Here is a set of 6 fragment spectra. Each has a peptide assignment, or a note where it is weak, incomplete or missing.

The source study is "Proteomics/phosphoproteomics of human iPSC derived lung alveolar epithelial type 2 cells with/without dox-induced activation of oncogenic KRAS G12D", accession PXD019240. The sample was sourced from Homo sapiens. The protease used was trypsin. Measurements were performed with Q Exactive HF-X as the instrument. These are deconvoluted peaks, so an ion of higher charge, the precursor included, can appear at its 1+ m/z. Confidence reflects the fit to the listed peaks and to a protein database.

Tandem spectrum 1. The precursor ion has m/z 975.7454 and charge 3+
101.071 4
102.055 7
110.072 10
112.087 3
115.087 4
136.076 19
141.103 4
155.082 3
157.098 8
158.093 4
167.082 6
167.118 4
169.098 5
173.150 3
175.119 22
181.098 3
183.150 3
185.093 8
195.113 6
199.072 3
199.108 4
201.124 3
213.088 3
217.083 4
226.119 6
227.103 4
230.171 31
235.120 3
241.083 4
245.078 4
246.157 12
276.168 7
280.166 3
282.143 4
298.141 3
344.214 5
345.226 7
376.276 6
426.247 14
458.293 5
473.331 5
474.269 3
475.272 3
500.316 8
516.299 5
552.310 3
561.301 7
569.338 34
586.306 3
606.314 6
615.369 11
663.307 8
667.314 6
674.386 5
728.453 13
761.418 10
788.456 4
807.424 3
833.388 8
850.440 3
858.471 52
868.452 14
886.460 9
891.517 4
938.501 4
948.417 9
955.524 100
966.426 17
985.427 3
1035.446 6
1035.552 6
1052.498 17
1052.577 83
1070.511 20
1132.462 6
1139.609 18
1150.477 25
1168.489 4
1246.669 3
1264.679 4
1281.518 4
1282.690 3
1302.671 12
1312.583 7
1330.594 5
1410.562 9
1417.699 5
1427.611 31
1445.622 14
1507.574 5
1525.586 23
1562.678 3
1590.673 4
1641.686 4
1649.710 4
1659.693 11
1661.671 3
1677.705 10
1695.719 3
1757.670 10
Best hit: (+229.16)-NRS(+79.97)PSDS(+79.97)DMEDYSPPPSLSEVAR (0.95)
Modifications: a TMT 6/10/11-plex tag on the N-terminus, phosphorylation on S3 and phosphorylation on S7
Matched peaks:
102.055 immonium E
112.087 immonium R-NH3
136.076 immonium Y
157.098 internal PS-CO
158.093 y1-NH3
167.082 internal PS-H2O
167.118 internal PP-CO
175.119 y1
185.093 internal PS
195.113 internal PP
199.072 internal SE-H2O
201.124 internal SL
217.083 internal SE
230.171 whole tag
245.078 internal ED
246.157 y2
282.143 internal SPP
344.214 b1
345.226 y3
474.269 y4
500.316 b2
561.301 y5
569.338 b3-H3PO4
667.314 b3
674.386 y6
761.418 y7
833.388 b5-H2O
858.471 y8
868.452 b6-H3PO4
938.501 y9-NH3
948.417 b6-H2O
955.524 y9
966.426 b6
1035.446 b7-H3PO4
1035.552 y10-NH3
1052.577 y10
1139.609 y11
1150.477 b8-H3PO4
1281.518 b9-H3PO4
1302.671 y12
1410.562 b10-H3PO4
1417.699 y13
1525.586 b11-H3PO4

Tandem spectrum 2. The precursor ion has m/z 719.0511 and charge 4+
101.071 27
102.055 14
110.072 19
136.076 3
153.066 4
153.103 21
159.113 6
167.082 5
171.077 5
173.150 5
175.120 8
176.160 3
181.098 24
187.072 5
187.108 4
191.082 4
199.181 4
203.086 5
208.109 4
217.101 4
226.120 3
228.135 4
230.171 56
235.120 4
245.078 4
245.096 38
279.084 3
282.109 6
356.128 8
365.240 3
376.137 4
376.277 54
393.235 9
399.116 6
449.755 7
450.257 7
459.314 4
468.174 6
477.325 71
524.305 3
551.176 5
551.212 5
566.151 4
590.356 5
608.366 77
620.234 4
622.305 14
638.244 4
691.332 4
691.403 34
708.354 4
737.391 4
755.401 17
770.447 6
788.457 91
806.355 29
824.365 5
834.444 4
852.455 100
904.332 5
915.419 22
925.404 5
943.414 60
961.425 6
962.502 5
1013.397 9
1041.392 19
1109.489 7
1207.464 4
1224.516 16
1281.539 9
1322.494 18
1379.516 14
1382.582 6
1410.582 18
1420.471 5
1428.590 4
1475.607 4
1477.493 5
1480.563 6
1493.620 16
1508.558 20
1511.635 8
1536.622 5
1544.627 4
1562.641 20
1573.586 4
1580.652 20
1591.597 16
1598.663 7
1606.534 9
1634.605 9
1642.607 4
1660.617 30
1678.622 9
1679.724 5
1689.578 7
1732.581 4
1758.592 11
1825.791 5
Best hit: (+229.16)-YGGDS(+79.97)DHPS(+79.97)DGETSVQPM(+15.99)MTK(+229.16) (0.98)
Modifications: a TMT 6/10/11-plex tag on the N-terminus, phosphorylation on S5, phosphorylation on S9, oxidation on M18 and a TMT 6/10/11-plex tag on K21
Matched peaks:
101.071 immonium Q
102.055 immonium E
110.072 immonium H
136.076 immonium Y
159.113 internal SV-CO
187.072 internal GE
187.108 internal SV
217.101 internal PM(+15.99)-CO
226.120 internal QP
228.135 internal VQ
230.171 whole tag
235.120 internal HP
245.096 internal PM(+15.99)
279.084 internal M(+15.99)M
365.240 a1
376.137 internal PM(+15.99)M
376.277 y1
393.235 b1
450.257 b2
459.314 y2-H2O
477.325 y2
566.151 internal PS(+79.97)DGE
590.356 y3-H2O
608.366 y3
622.305 b4
691.332 b5-H3PO4
691.403 y4-CH4SO
737.391 y4-H2O
755.401 y4
788.457 y5-CH4SO
806.355 b6-H3PO4
834.444 y5-H2O
852.455 y5
904.332 b6
943.414 b7-H3PO4
962.502 y6-H2O
1013.397 a7
1041.392 b7
1207.464 b9-H3PO4
1322.494 b10-H3PO4
1379.516 b11-H3PO4
1420.471 b10
1477.493 b11
1508.558 b12-H3PO4
1606.534 b12
1689.578 b13-H2O

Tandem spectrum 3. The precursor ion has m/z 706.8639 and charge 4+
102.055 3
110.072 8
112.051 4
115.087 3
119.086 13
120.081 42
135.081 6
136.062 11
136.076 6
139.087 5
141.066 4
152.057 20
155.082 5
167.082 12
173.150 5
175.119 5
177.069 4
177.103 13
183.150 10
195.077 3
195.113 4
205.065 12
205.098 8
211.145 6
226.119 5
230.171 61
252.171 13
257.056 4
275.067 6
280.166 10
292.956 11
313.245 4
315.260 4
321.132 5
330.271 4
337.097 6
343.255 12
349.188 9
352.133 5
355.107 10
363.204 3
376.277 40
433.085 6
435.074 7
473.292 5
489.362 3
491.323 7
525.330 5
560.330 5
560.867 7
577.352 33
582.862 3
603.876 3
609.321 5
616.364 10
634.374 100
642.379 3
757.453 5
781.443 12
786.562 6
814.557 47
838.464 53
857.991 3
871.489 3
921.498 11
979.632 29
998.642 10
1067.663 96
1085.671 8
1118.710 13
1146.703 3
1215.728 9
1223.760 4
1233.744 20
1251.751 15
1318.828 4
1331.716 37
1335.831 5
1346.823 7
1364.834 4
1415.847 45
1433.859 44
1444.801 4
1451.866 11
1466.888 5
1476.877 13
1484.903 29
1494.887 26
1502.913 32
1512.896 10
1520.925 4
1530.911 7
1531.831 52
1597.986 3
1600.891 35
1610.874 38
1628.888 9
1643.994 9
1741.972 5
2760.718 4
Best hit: (+229.16)-LGGK(+229.16)PSS(+79.97)PSLS(+79.97)PLM(+15.99)GFGSNK(+229.16) (0.85); else (+229.16)-LGGK(+229.16)PSSPS(+79.97)LS(+79.97)PLM(+15.99)GFGSNK(+229.16) (0.10)
Same sequence; the site is what is uncertain.
Modifications: a TMT 6/10/11-plex tag on the N-terminus, a TMT 6/10/11-plex tag on K4, phosphorylation on S7, phosphorylation on S11, oxidation on M14 and a TMT 6/10/11-plex tag on K20
Matched peaks, taking the likeliest candidate:
120.081 immonium F
177.069 internal M(+15.99)G-CO
177.103 internal GF-CO
183.150 internal PL-CO
205.065 internal M(+15.99)G
205.098 internal GF
211.145 internal PL
230.171 whole tag
315.260 a1
343.255 b1
352.133 internal M(+15.99)GF
376.277 y1
473.292 y2-NH3
560.330 y3-NH3
577.352 y3
582.862 b8-H3PO4^2
616.364 y4-H2O
634.374 y4
781.443 y5
786.562 a4
814.557 b4
838.464 y6
871.489 b13-H3PO4^2
921.498 y7-CH4SO
998.642 b6
1067.663 b7-H3PO4
1251.751 b9-H3PO4
1331.716 b9-H2O
1364.834 b10-H3PO4
1444.801 b10-H2O
1531.831 b11-H3PO4
1628.888 b12-H3PO4
1741.972 b13-H3PO4

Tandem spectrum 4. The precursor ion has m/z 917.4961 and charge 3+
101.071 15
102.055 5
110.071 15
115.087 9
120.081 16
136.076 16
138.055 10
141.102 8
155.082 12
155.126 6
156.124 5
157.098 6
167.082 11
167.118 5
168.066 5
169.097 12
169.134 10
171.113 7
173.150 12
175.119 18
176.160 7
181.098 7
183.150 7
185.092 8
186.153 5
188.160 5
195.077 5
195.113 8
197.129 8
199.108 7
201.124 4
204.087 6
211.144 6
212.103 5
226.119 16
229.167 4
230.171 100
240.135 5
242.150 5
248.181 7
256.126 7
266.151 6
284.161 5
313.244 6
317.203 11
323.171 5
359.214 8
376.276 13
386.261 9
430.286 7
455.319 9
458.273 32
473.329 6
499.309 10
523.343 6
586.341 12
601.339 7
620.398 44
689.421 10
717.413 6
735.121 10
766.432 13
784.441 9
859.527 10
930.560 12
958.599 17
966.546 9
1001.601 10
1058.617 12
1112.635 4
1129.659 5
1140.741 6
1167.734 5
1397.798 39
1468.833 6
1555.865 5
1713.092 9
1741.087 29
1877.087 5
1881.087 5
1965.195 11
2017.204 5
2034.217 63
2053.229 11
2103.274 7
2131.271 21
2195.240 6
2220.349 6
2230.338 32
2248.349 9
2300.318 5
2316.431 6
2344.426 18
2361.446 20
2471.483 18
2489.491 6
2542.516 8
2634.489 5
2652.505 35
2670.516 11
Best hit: (+229.16)-SLSS(+79.97)PTVTLSAPLEGAK(+229.16)DSPVR (0.50); else (+229.16)-SLS(+79.97)SPTVTLSAPLEGAK(+229.16)DSPVR (0.45)
Same sequence; the site is what is uncertain.
Matched peaks, taking the likeliest candidate:
102.055 immonium E
175.119 y1
230.171 whole tag
317.203 b1
430.286 b2
458.273 y4
499.309 b3-H2O
586.341 b4-H3PO4
784.441 b6-H3PO4
930.560 y6
1001.601 y7
1058.617 y8
1397.798 y11
1468.833 y12
1555.865 y13
2195.240 b18-H3PO4

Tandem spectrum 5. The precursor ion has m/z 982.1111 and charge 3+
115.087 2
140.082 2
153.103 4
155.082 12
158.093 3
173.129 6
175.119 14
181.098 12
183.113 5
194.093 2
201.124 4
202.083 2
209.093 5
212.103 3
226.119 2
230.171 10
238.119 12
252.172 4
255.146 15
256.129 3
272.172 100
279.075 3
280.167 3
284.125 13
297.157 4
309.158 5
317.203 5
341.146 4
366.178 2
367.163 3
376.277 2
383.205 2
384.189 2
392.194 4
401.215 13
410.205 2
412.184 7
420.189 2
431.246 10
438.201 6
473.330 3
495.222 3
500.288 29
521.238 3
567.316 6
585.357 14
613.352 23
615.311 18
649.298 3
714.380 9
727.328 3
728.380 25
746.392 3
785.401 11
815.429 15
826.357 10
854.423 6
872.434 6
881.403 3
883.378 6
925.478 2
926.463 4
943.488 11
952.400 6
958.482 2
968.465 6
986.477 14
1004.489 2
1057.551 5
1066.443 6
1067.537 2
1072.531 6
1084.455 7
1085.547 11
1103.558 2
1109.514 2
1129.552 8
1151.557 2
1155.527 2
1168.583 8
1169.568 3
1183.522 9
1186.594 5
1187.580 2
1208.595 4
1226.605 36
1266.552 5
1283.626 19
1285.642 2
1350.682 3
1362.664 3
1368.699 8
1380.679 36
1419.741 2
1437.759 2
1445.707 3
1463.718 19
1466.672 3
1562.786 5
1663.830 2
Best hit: (+229.16)-SNS(+79.97)IDGSNVTVT(+79.97)PGPGEQTVDVEPR (0.99)
Modifications: a TMT 6/10/11-plex tag on the N-terminus, phosphorylation on S3 and phosphorylation on T12
Matched peaks:
155.082 internal PG
158.093 y1-NH3
173.129 internal VT-CO
175.119 y1
183.113 internal VT-H2O
201.124 internal VT
202.083 internal SN
212.103 internal GPG
230.171 whole tag
255.146 y2-NH3
272.172 y2
279.075 internal T(+79.97)P
284.125 internal PGE
309.158 internal PGPG
317.203 b1
341.146 internal GPGE
383.205 y3-H2O
384.189 y3-NH3
401.215 y3
412.184 internal PGEQ
431.246 b2
438.201 internal PGPGE
500.288 y4
613.352 b4-H3PO4
615.311 y5
714.380 y6
728.380 b5-H3PO4
785.401 b6-H3PO4
815.429 y7
826.357 b5
872.434 b7-H3PO4
881.403 y16^2
883.378 b6
925.478 y8-H2O
926.463 y8-NH3
943.488 y8
952.400 b7-H2O
986.477 b8-H3PO4
1066.443 b8-H2O
1072.531 y9
1084.455 b8
1085.547 b9-H3PO4
1129.552 y10
1155.527 a9
1183.522 b9
1186.594 b10-H3PO4
1208.595 y11-H2O
1226.605 y11
1266.552 b10-H2O
1283.626 y12
1362.664 y13-H2O
1380.679 y13
1463.718 y14-H3PO4
1466.672 b12-H3PO4
1562.786 y15-H3PO4
1663.830 y16-H3PO4

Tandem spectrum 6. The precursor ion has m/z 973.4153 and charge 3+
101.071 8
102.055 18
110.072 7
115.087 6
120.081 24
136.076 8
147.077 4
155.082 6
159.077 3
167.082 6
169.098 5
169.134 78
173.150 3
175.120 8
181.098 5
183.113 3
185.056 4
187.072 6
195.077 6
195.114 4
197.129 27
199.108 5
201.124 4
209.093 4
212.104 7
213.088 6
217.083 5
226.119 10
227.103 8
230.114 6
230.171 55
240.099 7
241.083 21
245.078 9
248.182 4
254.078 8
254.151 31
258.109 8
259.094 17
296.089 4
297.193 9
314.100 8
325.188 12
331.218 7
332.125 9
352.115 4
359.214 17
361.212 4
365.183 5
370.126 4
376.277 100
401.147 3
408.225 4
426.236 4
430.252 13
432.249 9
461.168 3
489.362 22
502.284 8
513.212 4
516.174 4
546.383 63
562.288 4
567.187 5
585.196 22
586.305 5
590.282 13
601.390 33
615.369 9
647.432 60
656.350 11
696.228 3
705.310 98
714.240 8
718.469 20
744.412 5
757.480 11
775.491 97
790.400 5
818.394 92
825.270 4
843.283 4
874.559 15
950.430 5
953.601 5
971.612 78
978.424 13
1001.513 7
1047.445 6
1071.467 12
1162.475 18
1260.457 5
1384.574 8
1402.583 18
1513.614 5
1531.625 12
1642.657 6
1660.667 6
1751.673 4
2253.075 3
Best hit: (+229.16)-EAC(+57.02)DLC(+57.02)S(+79.97)DFS(+79.97)DEEPVGATGIK(+229.16) (0.99)
Modifications: a TMT 6/10/11-plex tag on the N-terminus, carbamidomethylation on C3, carbamidomethylation on C6, phosphorylation on S7, phosphorylation on S10 and a TMT 6/10/11-plex tag on K21
Matched peaks:
102.055 immonium E
120.081 immonium F
159.077 internal TG
169.134 internal PV-CO
197.129 internal PV
199.108 internal EP-CO
209.093 internal EP-H2O
212.104 internal GAT-H2O
217.083 internal DE-CO
227.103 internal EP
230.114 internal GAT
230.171 whole tag
241.083 internal EE-H2O
245.078 internal DE
254.151 internal PVG
259.094 internal EE
325.188 internal PVGA
331.218 a1
359.214 b1
376.277 y1
426.236 internal PVGAT
430.252 b2
489.362 y2
546.383 y3
562.288 a3
590.282 b3
647.432 y4
705.310 b4
718.469 y5
757.480 y6-H2O
775.491 y6
790.400 a5
818.394 b5
874.559 y7
950.430 a6
953.601 y8-H2O
971.612 y8
978.424 b6
1047.445 b7-H3PO4
1162.475 b8-H3PO4
1260.457 b8